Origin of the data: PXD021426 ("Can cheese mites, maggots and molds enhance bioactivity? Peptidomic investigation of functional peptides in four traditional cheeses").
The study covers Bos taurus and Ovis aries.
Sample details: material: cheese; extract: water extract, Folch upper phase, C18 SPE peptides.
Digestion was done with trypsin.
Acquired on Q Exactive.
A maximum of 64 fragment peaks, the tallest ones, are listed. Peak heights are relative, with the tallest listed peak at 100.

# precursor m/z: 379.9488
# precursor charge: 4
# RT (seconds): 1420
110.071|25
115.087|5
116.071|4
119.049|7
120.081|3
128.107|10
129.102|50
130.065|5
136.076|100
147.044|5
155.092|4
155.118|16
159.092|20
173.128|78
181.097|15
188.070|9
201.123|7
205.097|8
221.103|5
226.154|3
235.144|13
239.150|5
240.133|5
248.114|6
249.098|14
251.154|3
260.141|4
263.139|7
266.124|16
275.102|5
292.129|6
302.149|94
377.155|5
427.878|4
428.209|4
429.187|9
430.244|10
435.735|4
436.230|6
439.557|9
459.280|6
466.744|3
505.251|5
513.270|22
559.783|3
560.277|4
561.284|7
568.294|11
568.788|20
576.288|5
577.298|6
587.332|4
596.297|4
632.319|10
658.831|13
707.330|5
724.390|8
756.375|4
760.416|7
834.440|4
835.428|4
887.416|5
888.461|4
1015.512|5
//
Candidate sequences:
1. TVYQHQKAMKPW [0.99]
Theoretical neutral mass: 1515.7657 Da
Error: +0.3 ppm
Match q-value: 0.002
Protein match: Alpha-S2-casein (CSN1S2, P02663)
Organism: Bos taurus
Stretches of unproven order: T1-V2, H5-Q6
Explained peaks: 136.076 = imm(Y); 302.149 = y2+; 173.128 = a2+; 110.071 = imm(H); 513.270 = y8++; 568.788 = y9-NH3++; 159.092 = imm(W); 266.124 = internal-QH; 235.144 = internal-VY-CO; 658.831 = y10++; 632.319 = y5+; 430.244 = y3+; 439.557 = y10+++; 429.187 = internal-YQH; 205.097 = y1+; 201.123 = b2+; 760.416 = y6+; 561.284 = y4+; 263.139 = internal-VY; 436.230 = y7-NH3++; 577.298 = y9++; 292.129 = internal-YQ; 260.141 = internal-MK; 226.154 = internal-KP